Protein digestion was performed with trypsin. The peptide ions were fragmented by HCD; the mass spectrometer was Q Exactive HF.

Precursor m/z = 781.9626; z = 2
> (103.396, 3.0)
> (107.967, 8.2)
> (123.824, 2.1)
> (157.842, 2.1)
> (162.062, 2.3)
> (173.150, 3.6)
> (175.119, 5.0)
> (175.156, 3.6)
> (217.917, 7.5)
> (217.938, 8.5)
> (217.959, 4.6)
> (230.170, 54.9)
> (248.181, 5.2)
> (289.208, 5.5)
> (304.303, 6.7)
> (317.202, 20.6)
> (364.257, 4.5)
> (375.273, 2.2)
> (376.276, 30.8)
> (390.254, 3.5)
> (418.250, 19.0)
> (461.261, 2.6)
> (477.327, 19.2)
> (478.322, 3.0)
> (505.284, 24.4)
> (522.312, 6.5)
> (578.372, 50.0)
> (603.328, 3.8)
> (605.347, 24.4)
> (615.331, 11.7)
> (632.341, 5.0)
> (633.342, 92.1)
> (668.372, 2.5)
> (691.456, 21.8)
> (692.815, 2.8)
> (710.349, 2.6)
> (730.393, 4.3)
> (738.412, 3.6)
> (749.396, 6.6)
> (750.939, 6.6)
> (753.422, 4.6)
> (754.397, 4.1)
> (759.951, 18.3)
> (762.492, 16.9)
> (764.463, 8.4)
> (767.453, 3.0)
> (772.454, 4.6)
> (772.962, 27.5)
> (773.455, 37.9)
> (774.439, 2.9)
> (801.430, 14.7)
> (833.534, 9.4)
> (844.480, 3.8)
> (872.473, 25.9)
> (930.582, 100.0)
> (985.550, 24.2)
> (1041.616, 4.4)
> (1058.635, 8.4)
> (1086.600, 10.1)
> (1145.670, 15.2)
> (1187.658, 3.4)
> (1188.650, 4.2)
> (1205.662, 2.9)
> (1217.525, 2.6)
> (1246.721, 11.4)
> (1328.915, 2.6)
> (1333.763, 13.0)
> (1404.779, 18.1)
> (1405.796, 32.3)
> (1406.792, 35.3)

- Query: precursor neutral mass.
  M = (m/z − 1.00728) × 2 = 1561.911 Da.

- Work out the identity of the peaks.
  y1 at 376.276, y2 at 477.327, y3 at 578.372, y4 at 691.456, y5 at 762.492, y6 at 833.534, y7 at 930.582, y8 at 1058.635, y9 at 1145.670, y10 at 1246.721, b1 at 317.202, b2 at 418.250, b3 at 505.284, b4 at 633.342, b5 at 730.393, b6 at 801.430, b7 at 872.473, b8 at 985.550, b9 at 1086.600, b10 at 1187.658, y8-NH3 at 1041.616, b4-H2O at 615.331, a1 at 289.208, a2 at 390.254, a4 at 605.347, prec-H2O^2+ at 772.962, prec-NH3^2+ at 773.455, whole tag at 230.170

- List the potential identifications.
  [TMT6plex]-STSQPAAITTK[TMT6plex]
Confidence: 0.99

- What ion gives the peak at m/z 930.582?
  The ion at m/z 930.582 is y7, corresponding to the last 7 residues (PAAITTK), charge 1+.

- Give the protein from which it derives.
  SMEK homolog 1 (Ppp4r3a, A0A8I6AS21), residues 787 to 797.

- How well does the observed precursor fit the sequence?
  We calculate m/z 781.9613, so the error is +1.6 ppm.